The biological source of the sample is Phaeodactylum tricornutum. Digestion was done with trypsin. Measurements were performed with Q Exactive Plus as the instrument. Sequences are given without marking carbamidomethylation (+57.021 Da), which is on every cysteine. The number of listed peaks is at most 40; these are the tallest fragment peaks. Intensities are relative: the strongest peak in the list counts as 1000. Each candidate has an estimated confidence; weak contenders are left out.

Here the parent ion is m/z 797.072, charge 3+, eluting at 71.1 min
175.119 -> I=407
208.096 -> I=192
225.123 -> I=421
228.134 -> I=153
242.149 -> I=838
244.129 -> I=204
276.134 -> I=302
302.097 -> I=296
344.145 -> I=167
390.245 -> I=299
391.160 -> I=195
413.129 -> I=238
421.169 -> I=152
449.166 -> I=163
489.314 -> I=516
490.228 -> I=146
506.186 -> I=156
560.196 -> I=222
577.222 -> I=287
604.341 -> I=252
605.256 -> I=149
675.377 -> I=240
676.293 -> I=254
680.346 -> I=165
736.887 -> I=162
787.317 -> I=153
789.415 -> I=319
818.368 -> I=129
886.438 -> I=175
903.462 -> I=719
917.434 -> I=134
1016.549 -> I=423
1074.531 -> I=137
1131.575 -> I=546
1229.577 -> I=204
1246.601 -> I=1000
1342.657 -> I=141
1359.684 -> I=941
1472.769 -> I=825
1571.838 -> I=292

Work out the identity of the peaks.
175.119 → y(1)
390.245 → y(3)
489.314 → y(4)
604.341 → y(5)
675.377 → y(6)
789.415 → y(7)
903.462 → y(8)
1016.549 → y(9)
1131.575 → y(10)
1246.601 → y(11)
1359.684 → y(12)
680.346 → y(12)^2
1472.769 → y(13)
736.887 → y(13)^2
1571.838 → y(14)
1074.531 → y(19)^2
242.149 → b(2)
818.368 → b(7)
917.434 → b(8)
886.438 → y(8)-17
1229.577 → y(11)-17
1342.657 → y(12)-17
225.123 → b(2)-17
228.134 → int QV
276.134 → int FQ
302.097 → int ADD
344.145 → int LDD
391.160 → int DFQ
449.166 → int ADDF
490.228 → int DFQV
506.186 → int DDFQ

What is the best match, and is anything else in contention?
IQADDFQVLLDDINNADVSKR, probability 0.99